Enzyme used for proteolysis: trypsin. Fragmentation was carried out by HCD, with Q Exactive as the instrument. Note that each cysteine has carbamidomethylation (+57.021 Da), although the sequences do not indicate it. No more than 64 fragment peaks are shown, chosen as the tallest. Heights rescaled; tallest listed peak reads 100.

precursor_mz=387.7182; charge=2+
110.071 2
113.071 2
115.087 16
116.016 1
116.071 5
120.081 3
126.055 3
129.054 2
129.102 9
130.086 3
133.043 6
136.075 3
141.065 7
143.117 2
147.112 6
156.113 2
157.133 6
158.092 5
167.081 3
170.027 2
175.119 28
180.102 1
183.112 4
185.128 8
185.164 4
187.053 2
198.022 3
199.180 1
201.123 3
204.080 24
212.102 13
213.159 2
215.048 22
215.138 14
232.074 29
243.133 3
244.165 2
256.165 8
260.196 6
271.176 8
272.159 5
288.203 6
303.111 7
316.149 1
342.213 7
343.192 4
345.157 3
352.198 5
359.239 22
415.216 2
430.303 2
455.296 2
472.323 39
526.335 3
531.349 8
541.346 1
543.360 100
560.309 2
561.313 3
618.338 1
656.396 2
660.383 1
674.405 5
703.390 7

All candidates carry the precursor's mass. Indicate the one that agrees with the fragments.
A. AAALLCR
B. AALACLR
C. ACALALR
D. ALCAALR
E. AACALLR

ACALALR (C). Matched b and y ions per candidate: 4 for A, 5 for B, 9 for C, 7 for D and 6 for E.

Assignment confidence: 99%
Interpreted peaks: y1 = 175.12; y2 = 288.20; y3 = 359.24; y4 = 472.32; y5 = 543.36; y6 = 703.39; y6²⁺ = 352.20; b2 = 232.07; b3 = 303.11; y1-NH3 = 158.09; y2-NH3 = 271.18; y3-NH3 = 342.21; y4-NH3 = 455.30; y5-NH3 = 526.34; a2 = 204.08; internal AL-CO = 157.13; internal AL = 185.13; internal ALA = 256.17; internal CAL = 345.16; immonium C(cam) = 133.04